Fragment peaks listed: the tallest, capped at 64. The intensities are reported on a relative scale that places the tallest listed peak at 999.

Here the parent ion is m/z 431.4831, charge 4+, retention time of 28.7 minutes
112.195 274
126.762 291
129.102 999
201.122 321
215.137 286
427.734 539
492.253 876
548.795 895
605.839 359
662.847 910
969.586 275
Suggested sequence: EIGVDILEIGHSERR
Match probability: 90%
Precursor error: -1.6 ppm
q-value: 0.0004
From protein: Triosephosphate isomerase (CPZ25_014530, A0A4P9CCL6)
Residues: 87-101
Neutral mass: 1721.903 Da
Residues whose order the peaks leave open: E1-V4, D5-I6, I9-R15
Explained peaks:
427.734  y7²⁺
492.253  y8²⁺ +E
548.795  y9²⁺ +L
662.847  y11²⁺ +DI
215.137  a2

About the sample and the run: The biological material was derived from Eubacterium maltosivorans. Sample details: material: cells; medium: basal medium with 2.5 g/L peptone and 2.5 g/L yeast extract; treatment: betaine; dose: 20 mM; time: late exponential phase. Proteins were digested with trypsin. How were the spectra acquired? On Orbitrap Exploris 480, using HCD.